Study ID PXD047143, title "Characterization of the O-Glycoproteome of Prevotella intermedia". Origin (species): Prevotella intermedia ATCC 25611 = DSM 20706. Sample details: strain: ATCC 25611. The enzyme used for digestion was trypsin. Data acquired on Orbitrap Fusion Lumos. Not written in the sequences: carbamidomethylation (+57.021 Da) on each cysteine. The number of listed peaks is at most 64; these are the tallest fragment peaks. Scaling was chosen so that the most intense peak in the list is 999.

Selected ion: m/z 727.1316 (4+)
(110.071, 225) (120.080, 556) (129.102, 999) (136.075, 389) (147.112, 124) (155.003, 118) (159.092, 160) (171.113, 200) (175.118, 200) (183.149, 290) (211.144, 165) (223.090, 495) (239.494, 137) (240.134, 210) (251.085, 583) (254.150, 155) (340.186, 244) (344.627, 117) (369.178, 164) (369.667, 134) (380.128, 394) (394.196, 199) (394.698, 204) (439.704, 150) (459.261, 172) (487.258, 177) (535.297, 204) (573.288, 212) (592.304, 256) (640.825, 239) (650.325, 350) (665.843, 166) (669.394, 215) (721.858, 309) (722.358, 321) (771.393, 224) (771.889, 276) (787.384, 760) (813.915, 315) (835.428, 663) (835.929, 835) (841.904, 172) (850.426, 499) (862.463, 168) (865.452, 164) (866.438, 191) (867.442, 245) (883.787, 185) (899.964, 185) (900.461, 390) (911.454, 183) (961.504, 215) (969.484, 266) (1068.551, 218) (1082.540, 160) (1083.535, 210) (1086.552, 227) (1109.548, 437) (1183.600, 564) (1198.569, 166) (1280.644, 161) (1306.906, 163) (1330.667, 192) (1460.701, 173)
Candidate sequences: {"KQGIEIYEFKPIEFPWIHDVFNR": "99%"}
PTMs: none
Formula: C140H201N33O35
Precursor error: +0.3 ppm
Explained intensity: 43%
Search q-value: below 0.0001
Neutral mass: 2904.497 Da
Marked peaks:
(110.071, 225)(H immonium) (120.080, 556)(b2-H2O(2+)) (129.102, 999)(?) (136.075, 389)(Y immonium) (147.112, 124)(?) (155.003, 118)(?) (159.092, 160)(W immonium) (171.113, 200)(?) (175.118, 200)(y1) (183.149, 290)(?) (211.144, 165)(?) (223.090, 495)(?) (239.494, 137)(?) (240.134, 210)(b2-NH3) (251.085, 583)(?) (254.150, 155)(?) (340.186, 244)(internal-PIE) (344.627, 117)(?) (369.178, 164)(?) (369.667, 134)(?) (380.128, 394)(?) (394.196, 199)(y6(2+)) (394.698, 204)(?) (439.704, 150)(?) (459.261, 172)(?) (487.258, 177)(internal-PIEF) (535.297, 204)(y4) (573.288, 212)(?) (592.304, 256)(y9(2+)) (640.825, 239)(?) (650.325, 350)(y5) (665.843, 166)(y10(2+)) (669.394, 215)(b6) (721.858, 309)(?) (722.358, 321)(?) (771.393, 224)(?) (771.889, 276)(?) (787.384, 760)(y6) (813.915, 315)(?) (835.428, 663)(y13(2+)) (835.929, 835)(y13(2+) isotope) (841.904, 172)(?) (850.426, 499)(?) (862.463, 168)(?) (865.452, 164)(?) (866.438, 191)(?) (867.442, 245)(?) (883.787, 185)(y21(3+)) (899.964, 185)(?) (900.461, 390)(y7) (911.454, 183)(?) (961.504, 215)(b8) (969.484, 266)(?) (1068.551, 218)(?) (1082.540, 160)(?) (1083.535, 210)(?) (1086.552, 227)(y8) (1109.548, 437)(?) (1183.600, 564)(y9) (1198.569, 166)(?) (1280.644, 161)(?) (1306.906, 163)(?) (1330.667, 192)(y10) (1460.701, 173)(?)